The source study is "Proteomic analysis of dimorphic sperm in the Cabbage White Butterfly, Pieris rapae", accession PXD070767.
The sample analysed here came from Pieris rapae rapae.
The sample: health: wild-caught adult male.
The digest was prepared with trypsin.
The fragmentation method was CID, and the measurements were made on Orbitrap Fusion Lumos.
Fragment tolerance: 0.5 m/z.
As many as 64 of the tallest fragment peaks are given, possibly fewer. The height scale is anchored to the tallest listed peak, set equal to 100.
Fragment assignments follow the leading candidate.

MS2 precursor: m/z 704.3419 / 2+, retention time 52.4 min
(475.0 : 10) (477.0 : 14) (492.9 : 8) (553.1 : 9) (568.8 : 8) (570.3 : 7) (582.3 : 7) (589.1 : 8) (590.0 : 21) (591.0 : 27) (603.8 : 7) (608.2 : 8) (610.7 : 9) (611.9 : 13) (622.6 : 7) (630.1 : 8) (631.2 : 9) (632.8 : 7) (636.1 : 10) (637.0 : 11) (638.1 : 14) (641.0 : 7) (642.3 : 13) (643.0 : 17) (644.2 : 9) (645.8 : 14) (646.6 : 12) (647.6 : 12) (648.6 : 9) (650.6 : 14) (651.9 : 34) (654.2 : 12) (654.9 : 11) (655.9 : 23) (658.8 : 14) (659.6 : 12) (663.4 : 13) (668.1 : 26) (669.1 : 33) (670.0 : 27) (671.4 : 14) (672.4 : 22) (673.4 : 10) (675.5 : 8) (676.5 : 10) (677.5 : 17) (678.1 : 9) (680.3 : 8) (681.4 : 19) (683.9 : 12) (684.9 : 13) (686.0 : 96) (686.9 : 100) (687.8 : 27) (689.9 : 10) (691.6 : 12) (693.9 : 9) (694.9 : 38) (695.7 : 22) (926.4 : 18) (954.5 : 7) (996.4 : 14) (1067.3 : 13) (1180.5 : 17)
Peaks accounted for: {"y(7)": 681.4, "y(10)": 996.4, "y(11)": 1067.3, "y(12)": 1180.5, "y(12)^2+": 591.0, "b(10)-H2O": 954.5, "a(6)": 570.3, "p-H2O^2+": 694.9}
Likeliest peptide: [Carbamidomethyl]-GILAADESTGTMGK (prob. 0.35)
Measured neutral mass: 1406.669 Da